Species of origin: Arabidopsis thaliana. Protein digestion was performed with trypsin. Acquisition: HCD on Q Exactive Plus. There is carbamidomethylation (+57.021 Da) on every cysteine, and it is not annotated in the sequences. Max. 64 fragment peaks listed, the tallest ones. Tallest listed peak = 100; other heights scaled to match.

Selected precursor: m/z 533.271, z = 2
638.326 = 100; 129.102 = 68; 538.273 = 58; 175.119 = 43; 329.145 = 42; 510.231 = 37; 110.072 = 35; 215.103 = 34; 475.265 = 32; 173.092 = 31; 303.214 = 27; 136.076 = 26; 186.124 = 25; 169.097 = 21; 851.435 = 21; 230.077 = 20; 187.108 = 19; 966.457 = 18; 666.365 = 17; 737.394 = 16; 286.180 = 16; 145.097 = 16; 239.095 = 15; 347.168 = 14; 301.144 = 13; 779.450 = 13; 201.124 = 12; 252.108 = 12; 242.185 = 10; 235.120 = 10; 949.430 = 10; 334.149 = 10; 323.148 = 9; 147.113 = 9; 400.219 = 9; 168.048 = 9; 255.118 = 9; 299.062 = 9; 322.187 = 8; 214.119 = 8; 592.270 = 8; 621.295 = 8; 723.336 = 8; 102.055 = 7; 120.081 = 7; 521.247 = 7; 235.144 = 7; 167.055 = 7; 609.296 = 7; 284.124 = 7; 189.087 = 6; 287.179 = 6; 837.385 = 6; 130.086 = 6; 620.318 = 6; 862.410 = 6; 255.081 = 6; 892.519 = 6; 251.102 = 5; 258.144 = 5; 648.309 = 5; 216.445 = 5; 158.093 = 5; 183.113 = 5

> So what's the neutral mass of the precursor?
1064.527 Da = 2 × (m/z − 1.00728).

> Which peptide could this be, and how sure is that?
VDNVYGDRK
How sure: 99%

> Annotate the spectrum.
m/z 129.10: y1-H2O
m/z 130.09: y1-NH3
m/z 136.08: imm Y
m/z 147.11: y1
m/z 187.11: a2
m/z 215.10: b2
m/z 303.21: y2
m/z 329.15: b3
m/z 475.27: y4
m/z 620.32: y5-H2O
m/z 621.30: y5-NH3
m/z 638.33: y5
m/z 737.39: y6
m/z 851.44: y7
m/z 949.43: y8-NH3
m/z 966.46: y8

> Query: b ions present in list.
b2 and b3.

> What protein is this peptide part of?
Glycine dehydrogenase (decarboxylating) 1, mitochondrial (GLDP1, Q94B78), residues 1011 to 1019; it is shared, with other genes numbering 2.